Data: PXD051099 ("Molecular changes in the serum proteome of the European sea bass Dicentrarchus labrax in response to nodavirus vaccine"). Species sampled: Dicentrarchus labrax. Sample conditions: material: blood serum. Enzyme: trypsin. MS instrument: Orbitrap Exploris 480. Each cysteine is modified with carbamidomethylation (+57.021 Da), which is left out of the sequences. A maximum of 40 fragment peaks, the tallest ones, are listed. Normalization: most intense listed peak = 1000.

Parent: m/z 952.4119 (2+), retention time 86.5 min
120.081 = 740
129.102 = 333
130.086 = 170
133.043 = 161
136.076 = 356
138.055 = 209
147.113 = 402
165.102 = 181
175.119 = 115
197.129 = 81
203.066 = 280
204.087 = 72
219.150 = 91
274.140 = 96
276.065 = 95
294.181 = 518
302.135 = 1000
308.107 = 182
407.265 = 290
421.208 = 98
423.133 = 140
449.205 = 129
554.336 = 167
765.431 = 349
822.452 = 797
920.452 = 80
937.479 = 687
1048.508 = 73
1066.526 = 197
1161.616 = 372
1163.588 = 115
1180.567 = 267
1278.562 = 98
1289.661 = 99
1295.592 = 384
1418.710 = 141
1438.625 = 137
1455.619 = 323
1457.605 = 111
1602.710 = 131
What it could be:
- SDVFCDNEN[Deamidated]GPNFLFK: secure
Modified residues: deamidation on N9; Monoisotopic mass: 1902.8094 Da; Explained intensity: 78%; Bonds covered: 13 of 15; Order not fixed by the main ion series: S1-D2, P11-N12
Identified fragments:
120.081 = 740 imm F
129.102 = 333 y1-H2O
130.086 = 170 y1-NH3
133.043 = 161 imm C(cam)
136.076 = 356 none
138.055 = 209 none
147.113 = 402 y1
165.102 = 181 none
175.119 = 115 none
197.129 = 81 none
203.066 = 280 b2
204.087 = 72 none
219.150 = 91 none
274.140 = 96 a3
276.065 = 95 int(CD)
294.181 = 518 y2
302.135 = 1000 b3
308.107 = 182 int(FC)
407.265 = 290 y3
421.208 = 98 a4
423.133 = 140 int(FCD)
449.205 = 129 b4
554.336 = 167 y4
765.431 = 349 y6
822.452 = 797 y7
920.452 = 80 y8-NH3
937.479 = 687 y8
1048.508 = 73 y9-H2O
1066.526 = 197 y9
1161.616 = 372 none
1163.588 = 115 none
1180.567 = 267 y10
1278.562 = 98 y11-NH3
1289.661 = 99 none
1295.592 = 384 y11
1418.710 = 141 none
1438.625 = 137 none
1455.619 = 323 y12
1457.605 = 111 none
1602.710 = 131 none